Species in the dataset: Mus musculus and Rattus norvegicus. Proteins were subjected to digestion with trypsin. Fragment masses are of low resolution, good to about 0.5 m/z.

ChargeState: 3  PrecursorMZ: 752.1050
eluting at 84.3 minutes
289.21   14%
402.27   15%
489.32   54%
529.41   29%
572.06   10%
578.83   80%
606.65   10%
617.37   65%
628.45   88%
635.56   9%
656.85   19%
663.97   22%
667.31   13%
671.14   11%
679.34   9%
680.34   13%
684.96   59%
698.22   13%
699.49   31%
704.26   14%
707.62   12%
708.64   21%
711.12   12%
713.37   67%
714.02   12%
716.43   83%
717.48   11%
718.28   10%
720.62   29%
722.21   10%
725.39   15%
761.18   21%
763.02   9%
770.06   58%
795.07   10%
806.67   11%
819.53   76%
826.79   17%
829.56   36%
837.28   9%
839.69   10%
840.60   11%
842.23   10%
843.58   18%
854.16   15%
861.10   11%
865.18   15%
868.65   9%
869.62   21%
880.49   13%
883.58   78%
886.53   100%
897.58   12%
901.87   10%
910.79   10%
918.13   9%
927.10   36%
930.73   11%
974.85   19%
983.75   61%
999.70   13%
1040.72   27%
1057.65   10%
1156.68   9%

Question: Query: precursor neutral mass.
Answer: In daltons, 2253.293, from (m/z − 1.00728) × 3.

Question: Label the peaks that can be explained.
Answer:
mz,ion
289.21,y2 +NR
402.27,y3 +L
489.32,y4 +S
617.37,y5 +Q
716.43,y6 +V
829.56,y7 +L
886.53,y8 +G
999.70,y9 +L
1057.65,b10
529.41,b10^2
1156.68,b11 +V
578.83,b11^2
628.45,b12^2 +V
684.96,b13^2 +L
713.37,b14^2 +G
770.06,b15^2 +L
819.53,b16^2 +V
883.58,b17^2 +Q
927.10,b18^2 +S
983.75,b19^2 +L
918.13,b18-H2O^2
1040.72,b20^2 or y20-H2O^2
717.48,y6 isotope

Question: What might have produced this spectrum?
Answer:
#1 RLPGQYSLAAVVLGLVQSLNR 99%